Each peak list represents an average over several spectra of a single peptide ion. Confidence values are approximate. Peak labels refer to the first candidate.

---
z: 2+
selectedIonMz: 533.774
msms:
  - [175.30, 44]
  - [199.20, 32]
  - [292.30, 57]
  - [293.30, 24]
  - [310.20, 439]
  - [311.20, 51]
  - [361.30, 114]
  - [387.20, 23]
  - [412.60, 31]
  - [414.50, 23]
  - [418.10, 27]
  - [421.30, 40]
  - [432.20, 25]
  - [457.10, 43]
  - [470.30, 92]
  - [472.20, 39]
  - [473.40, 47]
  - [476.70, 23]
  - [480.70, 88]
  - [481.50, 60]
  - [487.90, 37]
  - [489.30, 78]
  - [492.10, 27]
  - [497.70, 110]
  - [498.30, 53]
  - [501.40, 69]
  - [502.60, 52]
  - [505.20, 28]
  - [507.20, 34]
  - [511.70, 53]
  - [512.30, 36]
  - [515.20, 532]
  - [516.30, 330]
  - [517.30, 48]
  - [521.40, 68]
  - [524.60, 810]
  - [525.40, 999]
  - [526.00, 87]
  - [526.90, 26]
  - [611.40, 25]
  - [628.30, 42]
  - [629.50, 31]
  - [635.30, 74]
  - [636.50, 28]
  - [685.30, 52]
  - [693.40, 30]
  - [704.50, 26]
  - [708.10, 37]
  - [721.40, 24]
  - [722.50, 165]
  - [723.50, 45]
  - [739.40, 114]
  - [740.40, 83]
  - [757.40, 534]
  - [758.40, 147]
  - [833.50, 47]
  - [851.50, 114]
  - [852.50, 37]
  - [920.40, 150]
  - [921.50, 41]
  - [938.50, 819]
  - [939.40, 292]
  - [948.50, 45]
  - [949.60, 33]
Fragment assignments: y2 310.20, y5 635.30, y6 722.50, y7 851.50, y8 938.50, b4 432.20, b6 628.30, b7 757.40, b8 920.40, y3-H2O 421.30, y7-H2O 833.50, b2-NH3 199.20, b5-NH3 512.30, b6-NH3 611.40, b7-H2O 739.40, parent-H2O++ 524.60, y6 M+1 723.50, b7 M+1 758.40, y7 M+1 852.50, y8 M+1 939.40
First choice: KSESPVEYK
ID confidence: high
Modified residues: none; Formula: C47H75N11O17; Bond coverage: 7 of 8; Taxon: Schizosaccharomyces pombe; Order taken from the database: P5-V6

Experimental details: The sample was obtained from Schizosaccharomyces pombe. Fragment ions were generated by CID. Fragment masses are of low resolution, good to about 0.5 m/z.